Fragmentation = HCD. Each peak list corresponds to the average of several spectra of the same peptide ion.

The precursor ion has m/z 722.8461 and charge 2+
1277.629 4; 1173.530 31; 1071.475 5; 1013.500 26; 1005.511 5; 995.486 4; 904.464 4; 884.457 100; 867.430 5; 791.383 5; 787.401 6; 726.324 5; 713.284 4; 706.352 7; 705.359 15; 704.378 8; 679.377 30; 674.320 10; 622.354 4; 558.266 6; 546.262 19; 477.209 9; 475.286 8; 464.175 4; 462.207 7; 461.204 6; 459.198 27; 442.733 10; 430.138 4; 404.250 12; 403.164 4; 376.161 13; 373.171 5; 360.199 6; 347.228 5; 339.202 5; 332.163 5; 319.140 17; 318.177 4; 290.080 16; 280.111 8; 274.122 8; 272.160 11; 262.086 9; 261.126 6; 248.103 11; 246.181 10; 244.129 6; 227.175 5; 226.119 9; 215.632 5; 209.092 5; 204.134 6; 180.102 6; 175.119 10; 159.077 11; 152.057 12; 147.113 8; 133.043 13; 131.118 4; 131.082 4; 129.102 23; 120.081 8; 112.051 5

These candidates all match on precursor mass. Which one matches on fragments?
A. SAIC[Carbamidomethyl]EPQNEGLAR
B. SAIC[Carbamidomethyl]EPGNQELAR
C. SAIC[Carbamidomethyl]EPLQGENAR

SAIC[Carbamidomethyl]EPLQGENAR (C).

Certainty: high, 99%
Assignments: 131.082: a2, 133.043: imm(C(cam)), 159.077: b2, 175.119: y1, 272.160: b3, 339.202: int PLQ, 360.199: y3, 403.164: int IC[Carbamidomethyl]E, 442.733: y8^2, 546.262: y5, 674.320: y6, 787.401: y7, 867.430: y8-NH3, 884.457: y8, 995.486: y9-H2O, 1013.500: y9, 1173.530: y10